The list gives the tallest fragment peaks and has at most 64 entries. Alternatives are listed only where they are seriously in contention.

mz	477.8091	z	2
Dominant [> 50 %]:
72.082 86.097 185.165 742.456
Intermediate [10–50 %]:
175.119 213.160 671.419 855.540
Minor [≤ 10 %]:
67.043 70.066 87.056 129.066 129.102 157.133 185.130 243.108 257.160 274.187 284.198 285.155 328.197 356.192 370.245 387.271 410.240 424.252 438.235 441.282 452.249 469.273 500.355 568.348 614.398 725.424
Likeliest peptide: VLAGNILVR
Conf.: 0.99
Other possibilities: none found
PTMs: none | Formula: C43H79N13O11 | Mass error: +1.5 ppm | Intensity explained: 97% | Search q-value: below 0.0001 | Source protein: Large ribosomal subunit protein bL27 (rpmA, B8GYX1) | Protein positions: 31-39 | Species: Caulobacter vibrioides
Peak annotations:
175.119: y1
274.187: y2
387.271: y3
500.355: y4
614.398: y5
671.419: y6
742.456: y7
855.540: y8
213.160: b2
284.198: b3
568.348: b6
257.160: y2-NH3
370.245: y3-NH3
725.424: y7-NH3
438.235: b5-NH3
185.165: a2
129.066: internal-AG
157.133: internal-LA-CO
185.130: internal-LA
243.108: internal-AGN
285.155: internal-GNI
356.192: internal-LAGN
72.082: V immonium
86.097: L/I immonium
87.056: N immonium

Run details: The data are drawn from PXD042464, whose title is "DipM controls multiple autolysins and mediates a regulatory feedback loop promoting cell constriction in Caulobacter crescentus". Sample from Caulobacter vibrioides. Sample details: strain: NA1000 derivative; material: cells; extract: anti-FLAG co-immunoprecipitation after formaldehyde crosslinking. Protease: trypsin. The fragmentation method was HCD, and the measurements were made on Q Exactive Plus.